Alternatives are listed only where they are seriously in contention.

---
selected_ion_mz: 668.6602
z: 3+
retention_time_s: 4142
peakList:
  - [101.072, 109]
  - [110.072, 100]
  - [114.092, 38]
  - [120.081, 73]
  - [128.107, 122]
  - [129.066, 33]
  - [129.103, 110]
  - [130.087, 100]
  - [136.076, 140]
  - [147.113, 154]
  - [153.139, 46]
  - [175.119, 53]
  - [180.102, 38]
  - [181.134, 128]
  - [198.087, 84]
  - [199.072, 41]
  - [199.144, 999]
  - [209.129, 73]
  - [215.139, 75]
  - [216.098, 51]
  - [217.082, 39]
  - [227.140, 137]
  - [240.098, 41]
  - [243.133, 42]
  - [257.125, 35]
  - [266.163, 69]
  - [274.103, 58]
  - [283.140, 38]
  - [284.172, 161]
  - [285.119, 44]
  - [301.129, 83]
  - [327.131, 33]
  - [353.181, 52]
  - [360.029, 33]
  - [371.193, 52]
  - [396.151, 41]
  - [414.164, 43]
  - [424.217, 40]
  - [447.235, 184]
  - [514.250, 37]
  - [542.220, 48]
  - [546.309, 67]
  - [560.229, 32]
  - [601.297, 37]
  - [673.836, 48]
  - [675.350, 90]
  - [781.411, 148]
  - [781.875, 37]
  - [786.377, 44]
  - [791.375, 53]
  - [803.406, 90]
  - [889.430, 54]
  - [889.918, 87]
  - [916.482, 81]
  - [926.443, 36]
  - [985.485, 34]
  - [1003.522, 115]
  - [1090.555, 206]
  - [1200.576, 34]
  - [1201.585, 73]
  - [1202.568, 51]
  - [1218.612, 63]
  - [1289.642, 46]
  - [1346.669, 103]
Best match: [+42.0106]-AIGSASEGAQSSLQEVYHK (80%); anything else (20%)
Observed mass: 2002.959 Da
Explained peaks:
- a2+, 199.144
- y9+, 1090.555
- y3+, 447.235
- y2+, 284.172
- y1+, 147.113
- Imm-Y, 136.076
- b2+, 227.140
- y8+, 1003.522
- y1-H2O+, 129.103
- Imm-Q, 101.072
- y12+, 1346.669
- Imm-H, 110.072
- y1-NH3+, 130.087
- y5+, 675.350
- y6+, 803.406
- QS-H2O internal, 198.087
- YH internal, 301.129
- y7+, 916.482
- b13+, 1201.585
- b2-H2O+, 209.129
- y2-H2O+, 266.163
- y4+, 546.309
- y10+, 1218.612
- SEG internal, 274.103
- y17++, 889.430
- b4+, 371.193
- b4-H2O+, 353.181
- QS internal, 216.098
- y12++, 673.836
- y11+, 1289.642
- SE-H2O internal, 199.072
- b5-H2O+, 424.217
- SE internal, 217.082
- y14++, 781.875
- y10-NH3++, 601.297
- GAQ internal, 257.125
- GA internal, 129.066

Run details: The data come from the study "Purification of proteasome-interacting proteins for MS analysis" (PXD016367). The sample was obtained from Homo sapiens. Recorded for this sample: strain: HCT116; material: cells; genotype: PSMD6-EGFP-3xFLAG knock-in (homozygous); treatment: formaldehyde cross-linking 0.2%; extract: anti-FLAG pull-down, FLAG peptide elution. Protease: trypsin. Mass spectrometer: Q Exactive. Fragmentation method: HCD.